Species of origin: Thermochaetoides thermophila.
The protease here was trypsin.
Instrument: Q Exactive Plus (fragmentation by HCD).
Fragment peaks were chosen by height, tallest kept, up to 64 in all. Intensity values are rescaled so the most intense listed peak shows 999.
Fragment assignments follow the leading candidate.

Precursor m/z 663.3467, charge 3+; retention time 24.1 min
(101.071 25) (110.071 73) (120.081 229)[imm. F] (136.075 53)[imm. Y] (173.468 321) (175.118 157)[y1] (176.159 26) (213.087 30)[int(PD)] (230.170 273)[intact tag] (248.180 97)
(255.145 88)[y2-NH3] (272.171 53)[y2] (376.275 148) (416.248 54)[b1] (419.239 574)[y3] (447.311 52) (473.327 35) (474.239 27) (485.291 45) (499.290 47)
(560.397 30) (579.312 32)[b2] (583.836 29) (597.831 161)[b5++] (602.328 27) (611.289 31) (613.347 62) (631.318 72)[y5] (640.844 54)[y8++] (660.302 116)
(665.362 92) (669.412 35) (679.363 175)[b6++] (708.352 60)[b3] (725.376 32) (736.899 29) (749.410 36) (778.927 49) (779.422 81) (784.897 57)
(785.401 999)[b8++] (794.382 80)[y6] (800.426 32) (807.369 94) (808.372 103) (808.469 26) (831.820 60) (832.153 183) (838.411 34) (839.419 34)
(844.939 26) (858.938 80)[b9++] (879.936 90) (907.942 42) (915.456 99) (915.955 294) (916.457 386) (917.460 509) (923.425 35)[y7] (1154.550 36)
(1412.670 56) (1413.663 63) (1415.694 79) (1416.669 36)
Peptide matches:
#1 (tmt)-WYEK(tmt)EYPDFPR | 0.99
Theoretical neutral mass: 1987.0245 Da | Precursor mass error: -3.2 ppm | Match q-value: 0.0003 | From protein: V-type proton ATPase catalytic subunit A (CTHT_0027860, G0S792) | Species: Chaetomium thermophilum | Precursor neutral mass: 1987.018 Da